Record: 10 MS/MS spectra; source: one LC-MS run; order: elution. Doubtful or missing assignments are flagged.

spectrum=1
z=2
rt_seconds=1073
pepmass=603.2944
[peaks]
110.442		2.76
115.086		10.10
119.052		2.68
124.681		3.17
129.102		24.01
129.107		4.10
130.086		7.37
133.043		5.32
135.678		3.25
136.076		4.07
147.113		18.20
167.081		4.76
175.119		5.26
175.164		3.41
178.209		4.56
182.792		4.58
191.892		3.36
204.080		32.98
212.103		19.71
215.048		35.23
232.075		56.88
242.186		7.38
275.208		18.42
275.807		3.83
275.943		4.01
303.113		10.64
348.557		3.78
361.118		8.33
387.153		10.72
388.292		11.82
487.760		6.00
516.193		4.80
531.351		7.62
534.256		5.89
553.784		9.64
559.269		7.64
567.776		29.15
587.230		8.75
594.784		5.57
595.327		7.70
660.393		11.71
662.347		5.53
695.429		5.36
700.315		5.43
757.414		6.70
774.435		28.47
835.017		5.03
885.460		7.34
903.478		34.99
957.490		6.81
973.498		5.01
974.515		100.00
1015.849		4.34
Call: AC[+57.0215]AENEE[+14.0157]LKK
Reliability: 85%
Competing matches: AC[+57.0215]AENE[+14.0157]ELKK - 5%
Too few site-determining ions to place the modification firmly.
Bond coverage: 9 of 9
Fragment matches, taking the likeliest candidate:
129.102,y1-H2O
130.086,y1-NH3
133.043,Imm-C(cam)
147.113,y1
204.080,a2
232.075,b2
242.186,int. LK
275.208,y2
303.113,b3
361.118,int. C[+57.0215]AE
387.153,int. NEE[+14.0157]
388.292,y3
487.760,y8^2
516.193,int. ENEE[+14.0157]
531.351,y4
559.269,y9-NH3^2
567.776,y9^2
594.784,parent-NH3^2
660.393,y5
757.414,y6-NH3
774.435,y6
885.460,y7-H2O
903.478,y7
957.490,y8-NH3
974.515,y8

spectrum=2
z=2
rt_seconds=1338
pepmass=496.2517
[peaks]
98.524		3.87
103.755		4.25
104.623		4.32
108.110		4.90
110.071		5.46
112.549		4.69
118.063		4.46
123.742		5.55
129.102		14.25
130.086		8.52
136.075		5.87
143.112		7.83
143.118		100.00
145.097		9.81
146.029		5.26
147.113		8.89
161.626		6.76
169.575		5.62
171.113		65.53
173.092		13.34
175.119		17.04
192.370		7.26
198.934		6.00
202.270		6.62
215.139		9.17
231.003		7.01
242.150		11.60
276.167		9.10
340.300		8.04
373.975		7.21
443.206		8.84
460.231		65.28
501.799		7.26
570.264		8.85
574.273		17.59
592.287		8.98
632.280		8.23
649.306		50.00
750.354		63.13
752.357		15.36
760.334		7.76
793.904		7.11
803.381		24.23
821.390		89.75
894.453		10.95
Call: GLATGNW[+15.9949]TR
Reliability: 75%
Competing matches: none of these - 25%
Fragment matches:
143.118,a2
145.097,int. AT-CO
171.113,b2
173.092,int. AT
175.119,y1
242.150,b3
276.167,y2
460.231,y3-H2O
574.273,y4-H2O
592.287,y4
632.280,y5-NH3
649.306,y5
750.354,y6
803.381,y7-H2O
821.390,y7

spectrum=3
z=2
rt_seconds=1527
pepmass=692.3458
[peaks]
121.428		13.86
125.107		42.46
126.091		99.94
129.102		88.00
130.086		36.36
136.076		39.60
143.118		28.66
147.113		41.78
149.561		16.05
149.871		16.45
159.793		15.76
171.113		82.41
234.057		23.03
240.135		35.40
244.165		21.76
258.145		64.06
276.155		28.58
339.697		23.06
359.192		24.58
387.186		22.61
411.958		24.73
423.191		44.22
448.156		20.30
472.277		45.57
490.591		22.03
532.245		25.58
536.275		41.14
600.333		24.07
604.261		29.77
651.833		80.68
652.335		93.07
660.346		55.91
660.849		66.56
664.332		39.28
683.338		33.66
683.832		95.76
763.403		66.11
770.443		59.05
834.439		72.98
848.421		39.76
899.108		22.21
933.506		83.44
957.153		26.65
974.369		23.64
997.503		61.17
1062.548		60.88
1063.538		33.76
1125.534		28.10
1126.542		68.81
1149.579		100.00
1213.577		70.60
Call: [+42.0106]-KSEYAVQLM[+15.9949]EK
Reliability: 90%
Bond coverage: 10 of 10
Fragment matches:
129.102,y1-H2O
130.086,y1-NH3
136.076,Imm-Y
143.118,a1
147.113,y1
171.113,b1
240.135,b2-H2O
258.145,b2
276.155,y2
359.192,a3
387.186,b3
423.191,y3
472.277,y4-CH4SO
532.245,b4-H2O
536.275,y4
600.333,y5-CH4SO
604.261,b5-NH3
660.346,parent-CH4SO^2
660.849,parent-CH4SO^2 13C
664.332,y5
683.338,parent-H2O^2
683.832,parent-NH3^2
763.403,y6
770.443,y7-CH4SO
834.439,y7
848.421,b7
933.506,y8-CH4SO
997.503,y8
1062.548,y9-CH4SO
1126.542,y9
1149.579,y10-CH4SO
1213.577,y10

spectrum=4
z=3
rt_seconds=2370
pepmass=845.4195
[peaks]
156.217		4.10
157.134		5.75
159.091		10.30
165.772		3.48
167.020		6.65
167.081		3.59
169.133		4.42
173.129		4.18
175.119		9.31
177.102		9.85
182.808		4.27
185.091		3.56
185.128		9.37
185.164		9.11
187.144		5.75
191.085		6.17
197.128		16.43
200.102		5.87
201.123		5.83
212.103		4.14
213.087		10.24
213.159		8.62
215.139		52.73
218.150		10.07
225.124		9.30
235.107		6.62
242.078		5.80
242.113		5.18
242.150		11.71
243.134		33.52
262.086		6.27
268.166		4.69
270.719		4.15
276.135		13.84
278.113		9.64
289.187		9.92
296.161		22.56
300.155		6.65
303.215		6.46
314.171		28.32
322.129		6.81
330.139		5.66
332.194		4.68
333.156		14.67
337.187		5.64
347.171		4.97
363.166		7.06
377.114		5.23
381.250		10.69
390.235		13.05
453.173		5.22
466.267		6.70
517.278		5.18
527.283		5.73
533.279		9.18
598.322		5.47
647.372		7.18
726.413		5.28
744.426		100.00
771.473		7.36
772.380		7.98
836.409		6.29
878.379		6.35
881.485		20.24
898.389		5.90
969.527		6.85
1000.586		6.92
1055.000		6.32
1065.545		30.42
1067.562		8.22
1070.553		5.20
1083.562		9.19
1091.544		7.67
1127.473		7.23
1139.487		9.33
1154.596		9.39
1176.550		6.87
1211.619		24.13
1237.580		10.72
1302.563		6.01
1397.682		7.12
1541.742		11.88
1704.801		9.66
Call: EIALGFQAYGSWGAW[+15.9949]HPGSITAAK
Reliability: 75%
Competing matches: none of these - 25%
Fragment matches:
157.134,int. IA-CO
159.091,Imm-W
185.128,int. IA
200.102,int. QA
201.123,y2-NH3
215.139,a2
218.150,y2
225.124,b2-H2O
235.107,int. AY
242.113,int. PGS
242.150,int. ALG
243.134,b2
276.135,int. FQ
289.187,y3
296.161,b3-H2O
314.171,b3
333.156,int. GFQ
347.171,int. FQA
363.166,int. QAY
390.235,y4
466.267,b5-H2O
527.283,int. PGSITA
533.279,y10-H2O^2
647.372,y7
726.413,y8-H2O
744.426,y8
881.485,y9
1065.545,y10-H2O
1083.562,y10
1154.596,y11
1211.619,y12
1541.742,y15
1704.801,y16

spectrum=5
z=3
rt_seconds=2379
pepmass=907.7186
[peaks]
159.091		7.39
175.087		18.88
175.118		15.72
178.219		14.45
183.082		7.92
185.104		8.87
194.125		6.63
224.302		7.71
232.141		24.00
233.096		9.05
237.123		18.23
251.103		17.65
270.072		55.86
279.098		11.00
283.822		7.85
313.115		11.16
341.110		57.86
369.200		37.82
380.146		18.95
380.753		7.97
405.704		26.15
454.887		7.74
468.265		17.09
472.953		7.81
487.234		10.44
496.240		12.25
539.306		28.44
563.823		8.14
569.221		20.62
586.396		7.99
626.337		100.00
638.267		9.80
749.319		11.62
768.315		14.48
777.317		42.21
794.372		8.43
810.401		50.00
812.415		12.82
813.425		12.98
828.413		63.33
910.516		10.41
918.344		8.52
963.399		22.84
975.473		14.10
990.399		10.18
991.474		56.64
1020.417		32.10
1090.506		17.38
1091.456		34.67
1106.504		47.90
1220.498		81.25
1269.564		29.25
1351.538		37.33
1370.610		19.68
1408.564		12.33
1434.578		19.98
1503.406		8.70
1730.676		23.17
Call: DN[-17.0265]GALDAHWGAEMTYDYW[+15.9949]SAVHGR
Reliability: 75%
Competing matches: none of these - 25%
Fragment matches:
159.091,Imm-W
175.118,y1
185.104,y3^2
232.141,y2
233.096,int. MT
251.103,int. YD-CO
270.072,b3
279.098,int. YD
313.115,a4
341.110,b4
369.200,y3
380.146,int. TYD
405.704,y7-H2O^2
468.265,y4
487.234,y8-H2O^2
496.240,y8^2
539.306,y5
569.221,b6
626.337,y6
749.319,a8
777.317,b8
810.401,y7-H2O
828.413,y7
963.399,b9
991.474,y8
1020.417,b10
1091.456,b11
1106.504,y9
1220.498,b12
1269.564,y10
1351.538,b13
1370.610,y11
1434.578,b14-H2O
1730.676,b16

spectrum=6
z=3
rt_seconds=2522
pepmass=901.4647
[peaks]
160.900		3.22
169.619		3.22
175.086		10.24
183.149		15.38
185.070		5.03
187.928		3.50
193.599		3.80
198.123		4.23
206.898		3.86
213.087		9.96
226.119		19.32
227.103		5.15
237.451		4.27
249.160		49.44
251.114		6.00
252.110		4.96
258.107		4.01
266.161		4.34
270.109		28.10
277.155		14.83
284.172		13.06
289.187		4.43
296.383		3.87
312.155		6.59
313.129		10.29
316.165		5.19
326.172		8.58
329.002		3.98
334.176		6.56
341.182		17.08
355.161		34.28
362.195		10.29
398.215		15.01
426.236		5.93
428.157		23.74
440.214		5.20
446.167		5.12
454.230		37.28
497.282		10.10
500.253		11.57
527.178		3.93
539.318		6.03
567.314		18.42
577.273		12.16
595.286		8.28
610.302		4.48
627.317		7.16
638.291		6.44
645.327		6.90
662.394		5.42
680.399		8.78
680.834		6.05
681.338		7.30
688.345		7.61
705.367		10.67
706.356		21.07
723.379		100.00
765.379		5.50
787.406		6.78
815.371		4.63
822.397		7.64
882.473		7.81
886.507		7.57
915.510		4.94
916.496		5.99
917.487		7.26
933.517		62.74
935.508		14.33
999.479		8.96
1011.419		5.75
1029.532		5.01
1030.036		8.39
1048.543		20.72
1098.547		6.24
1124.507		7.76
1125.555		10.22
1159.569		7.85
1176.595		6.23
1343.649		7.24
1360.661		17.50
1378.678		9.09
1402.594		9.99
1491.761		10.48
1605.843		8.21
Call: YLGPDVPQEVLLW[+15.9949]QDPIPEVNHK
Reliability: 75%
Competing matches: none of these - 25%
Fragment matches:
198.123,int. PQ-CO
213.087,int. PD
226.119,int. PQ
227.103,int. PE
249.160,a2
252.110,int. NH
258.107,int. QE
266.161,y2-H2O
270.109,int. GPD
277.155,b2
284.172,y2
312.155,int. PDV
316.165,b3-H2O
326.172,int. DPI
334.176,b3
355.161,int. PQE
362.195,y6^2
398.215,y3
440.214,int. DVPQ
446.167,int. W[+15.9949]QD
454.230,int. VPQE
497.282,y4
567.314,int. PQEVL
577.273,int. PEVNH
627.317,b6-H2O
645.327,b6
680.399,int. PQEVLL
680.834,y11-H2O^2
681.338,y11-H2O^2 13C
705.367,y6-H2O
706.356,y6-NH3
723.379,y6
915.510,y8-H2O
916.496,y8-NH3
933.517,y8
999.479,b9
1029.532,y17^2
1030.036,y17^2 13C
1048.543,y9
1098.547,b10
1159.569,y10-NH3
1176.595,y10
1360.661,y11-H2O
1378.678,y11
1491.761,y12

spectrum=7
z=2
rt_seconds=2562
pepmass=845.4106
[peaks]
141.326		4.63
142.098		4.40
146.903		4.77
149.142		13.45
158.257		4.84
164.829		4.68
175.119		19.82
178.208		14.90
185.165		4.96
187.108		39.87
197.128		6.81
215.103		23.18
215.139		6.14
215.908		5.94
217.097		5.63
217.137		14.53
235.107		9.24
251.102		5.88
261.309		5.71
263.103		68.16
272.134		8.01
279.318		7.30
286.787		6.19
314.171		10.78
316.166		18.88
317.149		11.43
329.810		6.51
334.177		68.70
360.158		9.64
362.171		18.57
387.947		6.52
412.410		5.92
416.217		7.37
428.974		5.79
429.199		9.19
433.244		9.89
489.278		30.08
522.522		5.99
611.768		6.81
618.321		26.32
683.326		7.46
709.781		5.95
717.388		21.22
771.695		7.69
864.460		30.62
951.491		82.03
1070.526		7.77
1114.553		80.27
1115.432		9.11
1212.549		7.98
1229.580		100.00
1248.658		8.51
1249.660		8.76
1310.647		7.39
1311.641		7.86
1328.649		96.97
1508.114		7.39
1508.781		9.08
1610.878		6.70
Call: FN[+0.9840]VVDYSFVETVNR
Reliability: 90%
Bond coverage: 10 of 13
Fragment matches:
175.119,y1
187.108,int. N[+0.9840]V-CO
215.103,int. N[+0.9840]V
235.107,a2
251.102,int. YS
263.103,b2
272.134,y2-NH3
314.171,int. N[+0.9840]VV
334.177,a3
362.171,b3
429.199,int. N[+0.9840]VVD
489.278,y4
618.321,y5
717.388,y6
864.460,y7
951.491,y8
1114.553,y9
1212.549,y10-NH3
1229.580,y10
1310.647,y11-H2O
1311.641,y11-H2O 13C
1328.649,y11

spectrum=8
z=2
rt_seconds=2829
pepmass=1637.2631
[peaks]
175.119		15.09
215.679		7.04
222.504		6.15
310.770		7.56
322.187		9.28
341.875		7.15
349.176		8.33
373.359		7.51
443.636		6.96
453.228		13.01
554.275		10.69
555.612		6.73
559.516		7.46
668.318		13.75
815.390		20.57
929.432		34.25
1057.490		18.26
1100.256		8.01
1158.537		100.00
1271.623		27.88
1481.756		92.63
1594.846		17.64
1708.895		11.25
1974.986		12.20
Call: LSDN[+0.9840]NSGGMGAMIMGGANLPLITQNFNTMFR
Reliability: 35%
Competing matches: LSDNN[+0.9840]SGGMGAMIMGGANLPLITQNFNTMFR - 35%; LSDNNSGGMGAMIMGGAN[+0.9840]LPLITQNFNTMFR - 10%; none of these - 20%
Fragment matches, taking the likeliest candidate:
175.119,y1
322.187,y2
453.228,y3
554.275,y4
668.318,y5
815.390,y6
929.432,y7
1057.490,y8
1158.537,y9
1271.623,y10
1481.756,y12
1594.846,y13
1708.895,y14

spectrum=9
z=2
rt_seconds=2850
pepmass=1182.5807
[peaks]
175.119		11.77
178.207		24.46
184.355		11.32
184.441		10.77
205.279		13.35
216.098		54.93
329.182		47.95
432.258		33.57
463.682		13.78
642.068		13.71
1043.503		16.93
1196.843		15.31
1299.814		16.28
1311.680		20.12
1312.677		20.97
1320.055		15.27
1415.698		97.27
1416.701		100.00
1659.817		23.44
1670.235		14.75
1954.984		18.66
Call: SQLVYNGWPLYYFGQDASVR selected as M+1
Reliability: 90%
Bond coverage: 5 of 19
Fragment matches:
175.119,y1
216.098,b2
329.182,b3
432.258,y4
1415.698,y12
1416.701,y12 13C

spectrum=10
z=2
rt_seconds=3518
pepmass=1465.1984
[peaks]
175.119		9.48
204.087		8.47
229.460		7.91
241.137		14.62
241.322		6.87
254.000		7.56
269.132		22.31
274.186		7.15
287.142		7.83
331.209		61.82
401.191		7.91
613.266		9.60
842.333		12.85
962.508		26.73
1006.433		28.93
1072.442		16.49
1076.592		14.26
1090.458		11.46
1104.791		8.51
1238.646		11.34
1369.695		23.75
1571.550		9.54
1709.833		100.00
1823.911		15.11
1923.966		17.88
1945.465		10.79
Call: [+26.0157]-LM[+15.9949]NTENNFTLPGADMYLGAQLFDGVR
Reliability: 40%
Competing matches: none of these - 60%
Fragment matches:
175.119,y1
269.132,b2-H2O
274.186,y2
287.142,b2
331.209,y3
613.266,b5-H2O
842.333,b7-NH3
962.508,y9
1006.433,b8
1090.458,b9-NH3
1238.646,y11
1369.695,y12
1709.833,y16
1923.966,y18

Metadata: The sample was sourced from Flavobacterium johnsoniae UW101. The sample: strain: UW101; extract: SDS-PAGE gel bands, trypsin digest. The enzyme used for digestion was trypsin. Spectra from Orbitrap Fusion Lumos.